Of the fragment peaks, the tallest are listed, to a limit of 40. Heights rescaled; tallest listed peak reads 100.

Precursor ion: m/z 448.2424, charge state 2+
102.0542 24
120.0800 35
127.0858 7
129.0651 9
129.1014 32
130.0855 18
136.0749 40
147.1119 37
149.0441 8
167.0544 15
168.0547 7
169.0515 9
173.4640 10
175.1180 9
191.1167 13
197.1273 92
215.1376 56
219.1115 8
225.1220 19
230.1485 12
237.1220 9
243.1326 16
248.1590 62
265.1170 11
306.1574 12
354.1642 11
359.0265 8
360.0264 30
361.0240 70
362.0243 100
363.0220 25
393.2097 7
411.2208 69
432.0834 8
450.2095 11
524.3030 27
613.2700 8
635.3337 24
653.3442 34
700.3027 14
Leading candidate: ELEIYTK (near certain)
Error: +0.4 ppm
Explained intensity: 50%
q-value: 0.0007
Order not fixed by the main ion series: E1-L2
Peak annotations: a1 = 102.0542, y1-H2O = 129.1014, y1-NH3 = 130.0855, imm. Y = 136.0749, y1 = 147.1119, a2 = 215.1376, b2-H2O = 225.1220, y2-H2O = 230.1485, int YT-CO = 237.1220, b2 = 243.1326, y2 = 248.1590, int YT = 265.1170, b3-H2O = 354.1642, y3-H2O = 393.2097, y3 = 411.2208, y4 = 524.3030, y5-H2O = 635.3337, y5 = 653.3442

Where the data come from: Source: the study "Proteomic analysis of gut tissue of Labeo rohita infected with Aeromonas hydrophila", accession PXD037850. The sample comes from Labeo rohita. Experimental condition: material: intestine tissue; treatment: vehicle (PBS injection); time: 48 hours post infection. Enzymatic digestion was performed using trypsin. Fragmentation: HCD; instrument: Orbitrap Fusion.